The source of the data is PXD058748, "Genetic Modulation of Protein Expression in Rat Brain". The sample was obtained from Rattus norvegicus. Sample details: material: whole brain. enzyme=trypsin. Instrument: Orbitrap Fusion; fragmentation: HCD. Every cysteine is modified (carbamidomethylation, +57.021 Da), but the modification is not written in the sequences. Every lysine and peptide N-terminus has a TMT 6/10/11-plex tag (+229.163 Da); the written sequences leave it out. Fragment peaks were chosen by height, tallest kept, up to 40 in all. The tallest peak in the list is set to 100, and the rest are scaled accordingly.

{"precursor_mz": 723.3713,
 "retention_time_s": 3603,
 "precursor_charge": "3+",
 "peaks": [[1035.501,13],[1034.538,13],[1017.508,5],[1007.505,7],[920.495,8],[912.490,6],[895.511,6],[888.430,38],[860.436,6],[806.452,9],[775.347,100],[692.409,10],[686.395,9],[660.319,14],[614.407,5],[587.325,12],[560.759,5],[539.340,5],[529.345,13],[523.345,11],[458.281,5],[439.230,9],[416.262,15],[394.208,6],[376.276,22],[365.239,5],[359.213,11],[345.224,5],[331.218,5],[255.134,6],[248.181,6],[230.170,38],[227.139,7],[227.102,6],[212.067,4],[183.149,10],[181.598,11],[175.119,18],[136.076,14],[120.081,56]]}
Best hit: EWDDLFVNNNYLAAVR
Estimated confidence: firm
Modified residues: only the fixed ones
Backbone bonds with an ion: 13 of 15
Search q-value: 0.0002
Measured neutral mass: 2167.092 Da
Annotated peaks:
F immonium: 120.081
Y immonium: 136.076
y1: 175.119
cleaved tag: 230.170
a1: 331.218
y3: 345.224
b1: 359.213
y4: 416.262
y5: 529.345
b3: 660.319
y6: 692.409
b4: 775.347
y7: 806.452
a5: 860.436
b5: 888.430
y8: 920.495
a6: 1007.505
y9: 1034.538
b6: 1035.501